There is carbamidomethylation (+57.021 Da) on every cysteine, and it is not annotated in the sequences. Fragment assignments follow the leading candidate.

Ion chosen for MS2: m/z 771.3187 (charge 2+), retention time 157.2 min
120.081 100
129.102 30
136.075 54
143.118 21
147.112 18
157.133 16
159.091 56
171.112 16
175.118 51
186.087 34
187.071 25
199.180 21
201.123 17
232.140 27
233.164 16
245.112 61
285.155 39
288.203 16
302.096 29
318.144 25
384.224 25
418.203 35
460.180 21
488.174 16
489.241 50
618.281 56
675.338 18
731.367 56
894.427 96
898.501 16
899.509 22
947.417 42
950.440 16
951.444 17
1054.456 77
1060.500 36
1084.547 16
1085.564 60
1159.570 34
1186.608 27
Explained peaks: 175.118: y1 +R, 232.140: y2 +G, 418.203: y4 +GE, 489.241: y5 +A, 618.281: y6 +E, 731.367: y7 +L, 894.427: y8 +Y, 1054.456: y9 +C, 187.071: b2 +AD, 302.096: b3 +D, 488.174: b4 +W, 460.180: a4, 136.075: Imm-Y, 159.091: Imm-W
Potential peptides:
* ADDWCYLEAGEGR [0.99]
Modifications: only the fixed ones
Chemical formula: C65H92N18O24S
Cleavages seen: 10 of 12
Measured neutral mass: 1540.623 Da
Stretches of unproven order: A1-D2, G10-E11
Apparently also in the isolation window: ANVVVIGAQWGDEGK, 2+, precursor 771.90. Ions: 147.112: y1, 186.087: b2, 285.155: b3, 384.224: b4, 947.417: y9, 1060.500: y10, 1159.570: y11

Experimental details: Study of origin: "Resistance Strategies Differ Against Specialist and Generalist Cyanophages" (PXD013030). Experimental condition: organism: Synechococcus; treatment: cyanophage infection. Proteolytic enzyme: trypsin. Peptides were fragmented with HCD and the spectra were recorded on Q Exactive.